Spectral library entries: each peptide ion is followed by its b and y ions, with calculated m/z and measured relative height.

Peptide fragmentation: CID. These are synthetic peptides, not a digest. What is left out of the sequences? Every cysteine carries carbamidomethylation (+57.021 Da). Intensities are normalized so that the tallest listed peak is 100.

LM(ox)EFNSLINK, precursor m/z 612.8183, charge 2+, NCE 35
[261.13, 36] [b2]
[374.24, 15] [y3]
[390.17, 12] [b3]
[482.76, 2] [y8^2]
[487.32, 8] [y4]
[537.24, 8] [b4]
[556.28, 24] [y9^2]
[574.36, 15] [y5]
[651.28, 5] [b5]
[688.40, 23] [y6]
[738.31, 3] [b6]
[835.47, 32] [y7]
[851.40, 6] [b7]
[964.48, 100] [b8]
[1078.52, 5] [b9]
[1111.55, 3] [y9]

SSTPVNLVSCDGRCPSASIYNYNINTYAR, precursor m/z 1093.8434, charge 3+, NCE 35
[373.17, 2] [b4]
[409.22, 2] [y3]
[507.75, 2] [y8^2]
[510.27, 5] [y4]
[624.31, 14] [y5]
[646.31, 5] [y10^2]
[687.33, 1] [b13^2]
[699.37, 5] [b7]
[737.39, 10] [y6]
[746.36, 2] [y12^2]
[767.34, 2] [b14^2]
[781.88, 6] [y13^2]
[798.44, 9] [b8]
[815.87, 4] [b15^2]
[825.40, 4] [y14^2]
[851.44, 20] [y7]
[859.39, 5] [b16^2]
[873.93, 19] [y15^2]
[885.47, 7] [b9]
[894.90, 8] [b17^2]
[938.42, 15] [b18^2]
[953.94, 15] [y16^2]
[994.96, 16] [b19^2]
[1014.50, 22] [y8]
[1031.99, 13] [y17^2]
[1045.50, 3] [b10]
[1060.50, 29] [y18^2]
[1076.49, 32] [b20^2]
[1118.02, 10] [y19^2]
[1128.54, 21] [y9]
[1198.03, 20] [y20^2]
[1215.05, 10] [b22^2]
[1217.55, 2] [b12]
[1241.55, 79] [y21^2]
[1272.07, 5] [b23^2]
[1291.61, 100] [y10]
[1328.61, 14] [b24^2]
[1347.62, 12] [y23^2]
[1373.65, 12] [b13]
[1385.63, 5] [b25^2]
[1404.69, 43] [y11]
[1436.16, 3] [b26^2]
[1454.18, 8] [y25^2]
[1491.72, 17] [y12]
[1502.71, 47] [y26^2]
[1517.69, 7] [b27^2]
[1533.68, 8] [b14]
[1553.23, 2] [y27^2]
[1562.76, 2] [y13]
[1630.73, 1] [b15]
[1649.79, 2] [y14]
[1746.84, 2] [y15]
[1788.80, 2] [b17]
[1875.83, 1] [b18]
[1988.92, 2] [b19]

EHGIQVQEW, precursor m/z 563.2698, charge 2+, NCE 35
[205.10, 51] [y1]
[219.11, 2] [b4^2]
[267.11, 3] [b2]
[324.13, 3] [b3]
[334.14, 41] [y2]
[396.70, 5] [b7^2]
[437.21, 14] [b4]
[461.22, 40] [b8^2]
[462.20, 44] [y3]
[498.75, 5] [y8^2]
[664.34, 68] [b6]
[689.33, 17] [y5]
[792.40, 92] [b7]
[921.44, 100] [b8]
[996.49, 3] [y8]

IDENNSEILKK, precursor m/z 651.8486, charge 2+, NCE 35
[229.12, 21] [b2]
[275.21, 2] [y2]
[315.71, 1] [y5^2]
[358.16, 12] [b3]
[359.23, 8] [y6^2]
[388.29, 2] [y3]
[416.25, 2] [y7^2]
[472.20, 21] [b4]
[473.27, 8] [y8^2]
[501.38, 3] [y4]
[537.79, 71] [y9^2]
[578.80, 3] [b10^2]
[586.25, 33] [b5]
[595.31, 100] [y10^2]
[630.42, 6] [y5]
[673.28, 1] [b6]
[802.32, 6] [b7]
[831.49, 62] [y7]
[915.41, 5] [b8]
[945.54, 50] [y8]
[1028.49, 1] [b9]
[1074.58, 31] [y9]
[1156.58, 48] [b10]
[1189.61, 12] [y10]

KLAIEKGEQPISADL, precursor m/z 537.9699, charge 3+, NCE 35
[247.13, 5] [y2]
[405.20, 4] [y4]
[499.29, 7] [b9^2]
[529.28, 2] [y10^2]
[604.36, 24] [b11^2]
[615.33, 2] [y6]
[647.87, 8] [b12^2]
[683.45, 27] [b6]
[740.90, 100] [b14^2]
[742.40, 18] [y14^2]
[743.39, 2] [y7]

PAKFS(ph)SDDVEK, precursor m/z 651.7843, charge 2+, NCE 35
[297.19, 2] [b3]
[375.22, 3] [y3]
[444.26, 2] [b4]
[490.25, 3] [y4]
[567.74, 3] [y9^2]
[603.26, 100] [y10^2]
[692.31, 2] [y6]
[813.32, 2] [b7]
[859.31, 2] [y7]
[928.34, 2] [b8]
[1006.38, 2] [y8]
[1156.46, 2] [b10]

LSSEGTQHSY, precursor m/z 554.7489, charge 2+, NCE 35
[182.08, 17] [y1]
[201.12, 30] [b2]
[269.11, 17] [y2]
[288.16, 2] [b3]
[406.17, 21] [y3]
[411.17, 17] [y7^2]
[417.20, 21] [b4]
[454.69, 83] [y8^2]
[464.21, 19] [b9^2]
[474.22, 11] [b5]
[498.21, 15] [y9^2]
[534.23, 19] [y4]
[575.27, 2] [b6]
[635.28, 26] [y5]
[692.30, 92] [y6]
[703.33, 4] [b7]
[821.34, 28] [y7]
[840.38, 17] [b8]
[908.37, 100] [y8]
[927.42, 13] [b9]
[995.41, 23] [y9]

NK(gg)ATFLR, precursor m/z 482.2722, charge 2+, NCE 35
[175.12, 8] [y1]
[288.20, 8] [y2]
[357.19, 45] [b2]
[395.22, 2] [b6^2]
[425.25, 64] [y6^2]
[428.23, 16] [b3]
[435.27, 17] [y3]
[529.27, 5] [b4]
[536.32, 36] [y4]
[607.36, 100] [y5]
[676.34, 3] [b5]
[789.43, 6] [b6]
[849.49, 2] [y6]

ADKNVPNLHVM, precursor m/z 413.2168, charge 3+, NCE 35
[150.06, 6] [y1]
[187.07, 6] [b2]
[249.13, 4] [y2]
[264.64, 8] [b5^2]
[313.17, 10] [b6^2]
[315.17, 2] [b3]
[355.69, 100] [y6^2]
[370.19, 9] [b7^2]
[386.19, 28] [y3]
[405.22, 11] [y7^2]
[426.73, 2] [b8^2]
[429.21, 7] [b4]
[462.24, 2] [y8^2]
[495.26, 8] [b9^2]
[499.27, 18] [y4]
[526.29, 38] [y9^2]
[528.28, 62] [b5]
[544.80, 9] [b10^2]
[583.80, 18] [y10^2]
[613.31, 20] [y5]
[625.33, 1] [b6]
[710.37, 24] [y6]

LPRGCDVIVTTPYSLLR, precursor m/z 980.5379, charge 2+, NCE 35
[367.25, 3] [b3]
[488.32, 2] [y4]
[556.30, 2] [b10^2]
[584.30, 2] [b5]
[699.32, 89] [b6]
[748.44, 13] [y6]
[797.42, 1] [y14^2]
[798.39, 7] [b7]
[836.94, 1] [b15^2]
[849.48, 7] [y7]
[875.47, 40] [y15^2]
[893.48, 1] [b16^2]
[911.48, 7] [b8]
[924.00, 6] [y16^2]
[950.53, 18] [y8]
[1010.55, 8] [b9]
[1049.60, 16] [y9]
[1111.59, 3] [b10]
[1162.68, 18] [y10]
[1212.64, 9] [b11]
[1261.75, 100] [y11]
[1376.78, 5] [y12]
[1472.76, 2] [b13]
[1536.81, 1] [y13]
[1559.79, 1] [b14]
[1593.83, 15] [y14]
[1672.87, 2] [b15]
[1785.96, 9] [b16]

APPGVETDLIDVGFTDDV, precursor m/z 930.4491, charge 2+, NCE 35
[348.14, 1] [y3]
[422.24, 2] [b5]
[449.19, 6] [y4]
[551.28, 2] [b6]
[596.26, 3] [y5]
[652.33, 3] [b7]
[653.28, 50] [y6]
[752.35, 10] [y7]
[767.36, 3] [b8]
[867.37, 45] [y8]
[880.44, 14] [b9]
[980.46, 7] [y9]
[993.53, 61] [b10]
[1093.54, 3] [y10]
[1108.55, 11] [b11]
[1207.62, 100] [b12]
[1208.57, 43] [y11]
[1264.64, 7] [b13]
[1309.62, 2] [y12]
[1411.71, 10] [b14]
[1438.66, 2] [y13]
[1627.79, 2] [b16]

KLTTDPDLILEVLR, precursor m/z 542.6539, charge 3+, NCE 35
[175.12, 12] [y1]
[242.19, 1] [b2]
[258.66, 1] [y4^2]
[288.20, 13] [y2]
[315.20, 41] [y5^2]
[343.23, 1] [b3]
[371.74, 16] [y6^2]
[387.27, 35] [y3]
[428.29, 4] [y7^2]
[442.74, 16] [b8^2]
[444.28, 3] [b4]
[485.80, 12] [y8^2]
[499.28, 78] [b9^2]
[516.31, 82] [y4]
[534.33, 4] [y9^2]
[555.82, 27] [b10^2]
[559.31, 3] [b5]
[620.35, 37] [b11^2]
[629.40, 100] [y5]
[656.36, 1] [b6]
[669.88, 23] [b12^2]
[726.42, 86] [b13^2]
[742.48, 12] [y6]
[749.43, 2] [y13^2]
[771.39, 10] [b7]
[884.47, 47] [b8]
[997.56, 31] [b9]

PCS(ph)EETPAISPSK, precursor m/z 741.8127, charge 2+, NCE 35
[234.14, 3] [y2]
[258.09, 6] [b2]
[301.68, 1] [y6^2]
[331.20, 14] [y3]
[418.23, 53] [y4]
[425.09, 8] [b3]
[531.31, 5] [y5]
[554.13, 14] [b4]
[602.35, 4] [y6]
[613.27, 2] [y11^2]
[683.17, 19] [b5]
[693.29, 100] [y12^2]
[699.40, 53] [y7]
[784.22, 8] [b6]
[800.45, 26] [y8]
[929.49, 12] [y9]
[952.31, 2] [b8]
[1058.54, 10] [y10]
[1065.40, 16] [b9]
[1152.43, 5] [b10]
[1225.53, 5] [y11]

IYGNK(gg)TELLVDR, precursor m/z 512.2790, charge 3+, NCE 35
[175.12, 5] [y1]
[251.65, 6] [y4^2]
[277.15, 21] [b2]
[290.15, 17] [y2]
[308.19, 12] [y5^2]
[334.18, 2] [b3]
[345.68, 2] [b5^2]
[372.72, 2] [y6^2]
[389.21, 100] [y3]
[396.21, 4] [b6^2]
[423.24, 5] [y7^2]
[448.22, 5] [b4]
[460.73, 25] [b7^2]
[502.30, 71] [y4]
[517.27, 6] [b8^2]
[544.31, 5] [y8^2]
[573.81, 71] [b9^2]
[601.33, 4] [y9^2]
[615.38, 57] [y5]
[623.35, 7] [b10^2]
[629.84, 100] [y10^2]
[680.86, 4] [b11^2]
[690.36, 8] [b5]
[711.37, 28] [y11^2]
[744.43, 11] [y6]
[791.40, 6] [b6]
[845.47, 2] [y7]
[920.45, 13] [b7]
[1033.53, 7] [b8]